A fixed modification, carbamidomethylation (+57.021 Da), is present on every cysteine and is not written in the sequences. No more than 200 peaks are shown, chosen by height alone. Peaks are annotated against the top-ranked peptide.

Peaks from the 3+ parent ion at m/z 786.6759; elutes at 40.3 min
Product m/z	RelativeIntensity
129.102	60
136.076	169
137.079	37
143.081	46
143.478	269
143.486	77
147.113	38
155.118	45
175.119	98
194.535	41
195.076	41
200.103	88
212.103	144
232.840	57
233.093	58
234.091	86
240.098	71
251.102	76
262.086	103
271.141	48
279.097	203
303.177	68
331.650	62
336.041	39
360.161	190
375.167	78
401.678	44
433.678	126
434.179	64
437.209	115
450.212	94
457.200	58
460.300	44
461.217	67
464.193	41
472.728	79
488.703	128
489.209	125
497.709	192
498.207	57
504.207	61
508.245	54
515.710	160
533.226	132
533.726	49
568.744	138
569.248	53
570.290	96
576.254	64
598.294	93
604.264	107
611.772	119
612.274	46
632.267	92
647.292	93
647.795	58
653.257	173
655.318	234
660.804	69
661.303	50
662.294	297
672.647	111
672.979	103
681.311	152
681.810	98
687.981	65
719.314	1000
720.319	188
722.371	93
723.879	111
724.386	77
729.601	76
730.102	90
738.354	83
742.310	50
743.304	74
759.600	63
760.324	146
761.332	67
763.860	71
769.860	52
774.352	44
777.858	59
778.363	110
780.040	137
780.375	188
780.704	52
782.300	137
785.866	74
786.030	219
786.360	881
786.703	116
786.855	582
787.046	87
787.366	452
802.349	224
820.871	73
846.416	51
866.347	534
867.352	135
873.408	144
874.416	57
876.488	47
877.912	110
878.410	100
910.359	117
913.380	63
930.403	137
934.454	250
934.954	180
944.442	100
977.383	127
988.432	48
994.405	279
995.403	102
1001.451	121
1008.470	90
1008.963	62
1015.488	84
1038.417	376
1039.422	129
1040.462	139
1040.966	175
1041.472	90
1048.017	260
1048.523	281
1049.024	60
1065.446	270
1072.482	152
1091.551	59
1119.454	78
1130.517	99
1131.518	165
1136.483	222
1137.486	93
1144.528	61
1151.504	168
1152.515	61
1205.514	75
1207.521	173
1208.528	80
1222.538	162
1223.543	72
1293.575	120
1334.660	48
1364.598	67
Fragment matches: 175.119 [y1] | 303.177 [y2] | 450.212 [y3] | 662.294 [y5] | 331.650 [y5++] | 719.314 [y6] | 360.161 [y6++] | 866.347 [y7] | 433.678 [y7++] | 994.405 [y8] | 497.709 [y8++] | 1065.446 [y9] | 533.226 [y9++] | 1136.483 [y10] | 568.744 [y10++] | 1207.521 [y11] | 604.264 [y11++] | 660.804 [y12++] | 1040.462 [y18++] | 279.097 [b2] | 653.257 [b5] | 782.300 [b6] | 910.359 [b7] | 1038.417 [b8] | 1151.504 [b9] | 1222.538 [b10] | 1293.575 [b11] | 598.294 [y5-CH4SO] | 655.318 [y6-CH4SO] | 802.349 [y7-CH4SO] | 401.678 [y7-CH4SO++] | 977.383 [y8-NH3] | 488.703 [y8-H2O++] | 1001.451 [y9-CH4SO] | 1072.482 [y10-CH4SO] | 1119.454 [y10-NH3] | 1008.470 [y18-CH4SO++] | 1205.514 [b10-NH3] | 251.102 [a2] | 143.081 [internal-AA] | 200.103 [internal-AQ] | 212.103 [internal-PN] | 271.141 [internal-AAQ] | 375.167 [internal-PNY] | 504.207 [internal-PNYE] | 632.267 [internal-PNYEQ] | 760.324 [internal-PNYEQQ] | 136.076 [Imm-Y] | 137.079 [Imm-Y isotope] | 434.179 [y7++ isotope] | 489.209 [y8-H2O++ isotope] | 498.207 [y8++ isotope] | 533.726 [y9++ isotope] | 569.248 [y10++ isotope] | 661.303 [y12++ isotope] | 720.319 [y6 isotope] | 761.332 [internal-PNYEQQ isotope] | 867.352 [y7 isotope] | 995.403 [y8 isotope] | 1008.963 [y18-CH4SO++ isotope] | 1039.422 [b8 isotope] | 1040.966 [y18++ isotope] | 1041.472 [y18++ 2nd isotope] | 1137.486 [y10 isotope] | 1152.515 [b9 isotope] | 1208.528 [y11 isotope] | 1223.543 [b10 isotope]
Hits:
- YDPNYEQQLAAAQM[Oxidation]GPDM[Oxidation]QR, probability 0.99
Modified residues: oxidation on M14 and oxidation on M18; Formula: C98H148N28O36S2; Intensity explained: 52%; Protein's organism: Caenorhabditis elegans; Neutral mass: 2357.006 Da

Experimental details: This sample is of Caenorhabditis elegans origin. Sample conditions: treatment: BS3 cross-linking; dose: 0.5 mM BS3; extract: in-gel trypsin digest of cross-linked bands. The proteins had been digested by trypsin. Spectra were acquired on Orbitrap Ascend.